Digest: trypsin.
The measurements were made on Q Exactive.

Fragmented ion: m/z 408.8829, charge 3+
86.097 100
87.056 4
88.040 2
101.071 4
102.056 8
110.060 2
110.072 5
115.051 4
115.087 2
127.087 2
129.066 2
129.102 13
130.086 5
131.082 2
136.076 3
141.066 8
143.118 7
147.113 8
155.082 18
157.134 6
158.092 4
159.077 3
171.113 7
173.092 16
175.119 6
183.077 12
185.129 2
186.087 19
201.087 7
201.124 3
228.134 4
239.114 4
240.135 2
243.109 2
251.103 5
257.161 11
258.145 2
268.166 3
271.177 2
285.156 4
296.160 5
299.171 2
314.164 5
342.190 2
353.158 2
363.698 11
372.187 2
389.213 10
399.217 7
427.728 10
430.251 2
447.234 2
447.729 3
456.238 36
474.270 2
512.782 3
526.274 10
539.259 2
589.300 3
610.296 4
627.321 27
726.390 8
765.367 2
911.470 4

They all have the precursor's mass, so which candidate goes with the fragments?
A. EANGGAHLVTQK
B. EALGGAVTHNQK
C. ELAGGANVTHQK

Answer: B
The number of matched b and y ions is 3 for A, 13 for B and 7 for C.

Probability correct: 99%
Fragment ions:
y(1)	147.113
y(3)	389.213
y(4)	526.274
y(5)	627.321
y(5)++	314.164
y(6)	726.390
y(6)++	363.698
y(7)++	399.217
y(8)++	427.728
y(9)	911.470
y(9)++	456.238
y(10)++	512.782
y(10)+++	342.190
b(2)	201.087
y(1)-H2O	129.102
y(1)-NH3	130.086
y(2)-H2O	257.161
y(2)-NH3	258.145
y(3)-NH3	372.187
y(5)-NH3	610.296
y(9)-H2O++	447.234
y(9)-NH3++	447.729
b(2)-H2O	183.077
b(3)-H2O	296.160
a(1)	102.056
a(2)	173.092
internal-GG	115.051
internal-GA	129.066
internal-LG-CO	143.118
internal-AL-CO	157.134
internal-LG	171.113
internal-AL	185.129
internal-GGA	186.087
internal-VT	201.124
internal-LGG	228.134
internal-TH	239.114
internal-NQ	243.109
internal-GGAV	285.156
internal-ALGG	299.171
internal-THN	353.158
imm(L/I)	86.097
imm(N)	87.056
imm(Q)	101.071
imm(H)	110.072